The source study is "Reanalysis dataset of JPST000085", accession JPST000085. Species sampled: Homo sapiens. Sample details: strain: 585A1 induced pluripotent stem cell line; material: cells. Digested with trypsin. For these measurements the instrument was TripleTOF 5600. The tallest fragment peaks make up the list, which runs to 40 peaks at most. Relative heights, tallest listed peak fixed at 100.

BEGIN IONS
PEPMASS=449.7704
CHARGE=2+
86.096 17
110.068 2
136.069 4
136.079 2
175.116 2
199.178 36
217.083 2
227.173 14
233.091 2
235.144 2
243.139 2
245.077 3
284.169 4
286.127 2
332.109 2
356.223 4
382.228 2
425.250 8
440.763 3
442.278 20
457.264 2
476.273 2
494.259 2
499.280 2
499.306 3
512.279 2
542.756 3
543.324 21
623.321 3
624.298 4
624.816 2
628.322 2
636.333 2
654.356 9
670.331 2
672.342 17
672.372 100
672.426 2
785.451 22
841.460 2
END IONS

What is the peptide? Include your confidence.
IIETPGIR
Assignment confidence: very strong
Lower-ranked matches: -

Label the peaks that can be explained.
mz,ion
672.372,y6
199.178,a2
785.451,y7
543.324,y5
442.278,y4
86.096,imm(L/I)
227.173,b2
654.356,y6-H2O
425.250,y4-NH3
356.223,b3
440.763,prec-H2O++
175.116,y1
457.264,b4

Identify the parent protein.
Leucine-rich PPR motif-containing protein, mitochondrial (LRPPRC, P42704), residues 910 to 917.

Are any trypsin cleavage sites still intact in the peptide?
None were missed.

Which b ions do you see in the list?
b2, b3 and b4.